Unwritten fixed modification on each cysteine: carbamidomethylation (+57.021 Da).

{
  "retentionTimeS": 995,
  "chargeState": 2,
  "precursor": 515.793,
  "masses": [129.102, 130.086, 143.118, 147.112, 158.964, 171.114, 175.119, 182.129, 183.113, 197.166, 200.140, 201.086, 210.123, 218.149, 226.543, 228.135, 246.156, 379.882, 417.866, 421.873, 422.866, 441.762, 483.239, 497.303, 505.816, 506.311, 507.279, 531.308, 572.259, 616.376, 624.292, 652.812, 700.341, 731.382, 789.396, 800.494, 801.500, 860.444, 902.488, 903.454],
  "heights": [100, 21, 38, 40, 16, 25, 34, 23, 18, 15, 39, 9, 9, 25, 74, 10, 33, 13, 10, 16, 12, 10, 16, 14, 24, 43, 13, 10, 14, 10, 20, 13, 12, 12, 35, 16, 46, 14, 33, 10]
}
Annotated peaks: 147.11: y1 | 218.15: y2 | 531.31: y5 | 789.40: y7 | 902.49: y8 | 700.34: b6 | 129.10: y1-H2O | 130.09: y1-NH3 | 200.14: y2-H2O | 483.24: b4-NH3 | 507.28: parent-NH3²⁺
Candidates: {"KLEEAEIAK": "confident"}
PTMs: none
Calculated mass: 1029.5706 Da
Matched intensity: 36%
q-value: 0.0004
From protein: Nonmuscle myosin heavy chain b (DAEQUDRAFT_732373, A0A165LNU6)
Residues: 1887-1895
Measured neutral mass: 1029.571 Da
Stretches of unproven order: A5-E6

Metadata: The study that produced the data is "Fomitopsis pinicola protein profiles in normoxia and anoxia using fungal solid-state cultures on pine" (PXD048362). The origin of the sample is Fomitopsis pinicola. Peptides were generated by digestion with trypsin. Spectra from Orbitrap Exploris 480.